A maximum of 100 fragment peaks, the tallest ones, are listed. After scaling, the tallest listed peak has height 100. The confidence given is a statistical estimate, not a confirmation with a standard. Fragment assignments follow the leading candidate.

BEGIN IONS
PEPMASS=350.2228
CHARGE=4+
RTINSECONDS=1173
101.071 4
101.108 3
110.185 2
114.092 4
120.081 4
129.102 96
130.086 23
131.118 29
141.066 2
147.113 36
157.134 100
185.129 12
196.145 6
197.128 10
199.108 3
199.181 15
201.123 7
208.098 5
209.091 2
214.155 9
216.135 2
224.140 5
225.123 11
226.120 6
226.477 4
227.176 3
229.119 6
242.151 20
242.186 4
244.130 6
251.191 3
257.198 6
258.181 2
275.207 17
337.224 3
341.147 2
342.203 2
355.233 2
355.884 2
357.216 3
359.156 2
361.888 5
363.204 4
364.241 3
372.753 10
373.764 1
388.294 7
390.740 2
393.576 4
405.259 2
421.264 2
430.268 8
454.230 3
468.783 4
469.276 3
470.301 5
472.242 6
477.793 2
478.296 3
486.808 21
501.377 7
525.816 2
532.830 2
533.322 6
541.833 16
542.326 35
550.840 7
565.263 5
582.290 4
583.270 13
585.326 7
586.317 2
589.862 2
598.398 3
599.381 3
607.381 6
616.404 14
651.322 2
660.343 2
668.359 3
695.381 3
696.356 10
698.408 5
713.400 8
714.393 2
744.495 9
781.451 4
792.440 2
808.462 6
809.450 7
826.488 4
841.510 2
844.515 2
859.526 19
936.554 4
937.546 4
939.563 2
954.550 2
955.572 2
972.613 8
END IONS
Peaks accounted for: 147.113 -> y1, 275.207 -> y2, 388.294 -> y3, 501.377 -> y4, 251.191 -> y4²⁺, 616.404 -> y5, 744.495 -> y6, 372.753 -> y6²⁺, 859.526 -> y7, 430.268 -> y7²⁺, 972.613 -> y8, 486.808 -> y8²⁺, 550.840 -> y9²⁺, 607.381 -> y10²⁺, 405.259 -> y10³⁺, 185.129 -> b2, 129.102 -> y1-H2O, 130.086 -> y1-NH3, 257.198 -> y2-H2O, 258.181 -> y2-NH3, 598.398 -> y5-H2O, 599.381 -> y5-NH3, 364.241 -> y6-NH3²⁺, 841.510 -> y7-H2O, 421.264 -> y7-H2O²⁺, 478.296 -> y8-NH3²⁺, 541.833 -> y9-H2O²⁺, 542.326 -> y9-NH3²⁺, 157.134 -> a2, 199.181 -> internal IL-CO, 201.123 -> internal LD-CO, 214.155 -> internal LQ-CO, 216.135 -> internal DK-CO, 227.176 -> internal IL, 229.119 -> internal LD, 242.151 -> internal LQ, 242.186 -> internal LK, 244.130 -> internal DK, 342.203 -> internal DLL, 355.233 -> internal ILQ, 357.216 -> internal LDK, 359.156 -> internal DKD, 470.301 -> internal KDLL, 472.242 -> internal LDKD, 101.071 -> imm. Q, 101.108 -> imm. K
Possible sequences:
1. AILQLDKDLLKK (prob. 0.99)
Modifications: none | Theoretical neutral mass: 1396.8654 Da | Error: -2.3 ppm | Cleavages seen: 10 of 11 | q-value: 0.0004 | Protein match: DNA topoisomerase 1 (TOP1, P04786) | Position in protein: 590-601 | Measured neutral mass: 1396.862 Da

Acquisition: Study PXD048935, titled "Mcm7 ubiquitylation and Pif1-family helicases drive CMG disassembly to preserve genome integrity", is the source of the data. Taxon: Saccharomyces cerevisiae. Experimental condition: strain: W303 background; material: cell extract immunoprecipitate; time: mid S-phase; extract: IgG immunoprecipitation, gel lane cut into 40 slices. Digested with trypsin. For these measurements the instrument was Orbitrap Exploris 480.